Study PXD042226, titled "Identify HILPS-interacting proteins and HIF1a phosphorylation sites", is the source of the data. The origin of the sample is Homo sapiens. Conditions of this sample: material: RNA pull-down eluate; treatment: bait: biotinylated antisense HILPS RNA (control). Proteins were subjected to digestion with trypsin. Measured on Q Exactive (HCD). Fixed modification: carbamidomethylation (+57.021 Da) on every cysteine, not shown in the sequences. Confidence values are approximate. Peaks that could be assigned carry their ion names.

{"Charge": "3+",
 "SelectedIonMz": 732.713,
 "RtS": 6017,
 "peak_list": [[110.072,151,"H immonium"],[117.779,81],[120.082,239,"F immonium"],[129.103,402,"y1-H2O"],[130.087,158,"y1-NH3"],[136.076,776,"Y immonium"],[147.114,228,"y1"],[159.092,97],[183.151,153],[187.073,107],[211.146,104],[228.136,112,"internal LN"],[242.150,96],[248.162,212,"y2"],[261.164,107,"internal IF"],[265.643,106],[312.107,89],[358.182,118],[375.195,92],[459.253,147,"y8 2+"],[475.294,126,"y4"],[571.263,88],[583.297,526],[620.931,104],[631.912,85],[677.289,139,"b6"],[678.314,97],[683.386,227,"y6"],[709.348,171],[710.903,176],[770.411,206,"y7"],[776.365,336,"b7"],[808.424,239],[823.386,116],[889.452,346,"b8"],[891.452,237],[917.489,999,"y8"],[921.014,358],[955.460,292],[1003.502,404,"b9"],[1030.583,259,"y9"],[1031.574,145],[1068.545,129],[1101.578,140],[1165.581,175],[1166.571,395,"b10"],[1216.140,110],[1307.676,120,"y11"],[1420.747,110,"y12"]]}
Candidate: KSDMNTVLNYIFSHAQVTK 0.99
Theoretical neutral mass: 2195.1045 Da
Cleavages seen: 11 of 18
From protein: Acetyl-CoA carboxylase 1 (ACACA, Q13085)
Location: 1018-1036
Observed mass: 2195.117 Da
Order not fixed by the main ion series: K1-T6, H14-A15, Q16-V17